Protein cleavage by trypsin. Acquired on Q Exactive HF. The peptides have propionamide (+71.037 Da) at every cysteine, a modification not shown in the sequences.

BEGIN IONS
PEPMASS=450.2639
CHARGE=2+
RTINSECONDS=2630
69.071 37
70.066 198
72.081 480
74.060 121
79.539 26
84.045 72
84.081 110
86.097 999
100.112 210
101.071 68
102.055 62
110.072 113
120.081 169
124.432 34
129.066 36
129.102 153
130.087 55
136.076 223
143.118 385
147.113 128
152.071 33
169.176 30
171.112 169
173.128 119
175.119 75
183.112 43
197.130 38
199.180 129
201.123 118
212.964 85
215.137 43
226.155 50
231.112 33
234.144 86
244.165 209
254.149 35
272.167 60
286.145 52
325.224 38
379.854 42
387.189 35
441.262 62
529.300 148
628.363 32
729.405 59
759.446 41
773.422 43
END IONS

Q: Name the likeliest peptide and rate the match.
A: GLTVADVPK - 99%

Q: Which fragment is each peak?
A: 86.10 imm(L/I), 72.08 imm(V), 143.12 a2, 244.17 y2, 70.07 imm(P), 171.11 b2, 129.10 y1-H2O, 529.30 y5, 147.11 y1, 74.06 imm(T), 173.13 TV-CO internal, 201.12 TV internal, 84.08 imm(K-NH3), 441.26 precursor-H2O++, 729.41 y7, 130.09 y1-NH3, 226.16 y2-H2O, 215.14 LT internal, 183.11 TV-H2O internal, 197.13 VP internal, 325.22 y3-H2O, 387.19 TVAD internal, 254.15 b3-H2O, 628.36 y6

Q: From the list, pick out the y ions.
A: y1, y2, y5, y6 and y7.